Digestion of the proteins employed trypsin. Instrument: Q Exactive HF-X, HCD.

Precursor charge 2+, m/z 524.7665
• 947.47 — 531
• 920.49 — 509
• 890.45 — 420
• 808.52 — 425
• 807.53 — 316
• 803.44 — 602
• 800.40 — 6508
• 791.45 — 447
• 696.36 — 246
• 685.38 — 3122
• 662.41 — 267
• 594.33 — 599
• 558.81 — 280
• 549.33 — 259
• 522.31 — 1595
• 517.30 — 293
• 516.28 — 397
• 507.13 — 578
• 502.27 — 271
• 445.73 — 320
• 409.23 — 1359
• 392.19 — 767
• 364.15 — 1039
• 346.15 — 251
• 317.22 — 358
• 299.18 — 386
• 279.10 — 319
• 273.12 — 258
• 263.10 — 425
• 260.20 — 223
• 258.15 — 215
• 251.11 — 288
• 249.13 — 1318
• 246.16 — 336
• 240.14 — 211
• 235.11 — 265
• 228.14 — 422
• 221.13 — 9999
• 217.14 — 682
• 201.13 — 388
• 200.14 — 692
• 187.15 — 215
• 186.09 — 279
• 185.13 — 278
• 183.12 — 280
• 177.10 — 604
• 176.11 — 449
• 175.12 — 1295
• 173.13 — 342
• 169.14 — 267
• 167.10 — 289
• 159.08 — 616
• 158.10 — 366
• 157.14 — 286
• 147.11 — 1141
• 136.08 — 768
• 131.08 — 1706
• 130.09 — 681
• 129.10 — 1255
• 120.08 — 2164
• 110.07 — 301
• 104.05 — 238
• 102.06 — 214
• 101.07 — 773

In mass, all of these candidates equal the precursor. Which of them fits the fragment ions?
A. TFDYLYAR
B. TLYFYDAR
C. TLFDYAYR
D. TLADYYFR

Option A: TFDYLYAR. Ion matches (b and y): 9 for A, 3 for B, 3 for C and 2 for D.

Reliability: 0.99
Peak annotations: 120.08 -> Imm-F, 136.08 -> Imm-Y, 158.10 -> y1-NH3, 175.12 -> y1, 221.13 -> a2, 235.11 -> internal YA, 246.16 -> y2, 249.13 -> b2, 251.11 -> internal DY-CO, 263.10 -> internal FD, 279.10 -> internal DY, 346.15 -> b3-H2O, 364.15 -> b3, 409.23 -> y3, 522.31 -> y4, 685.38 -> y5, 800.40 -> y6, 947.47 -> y7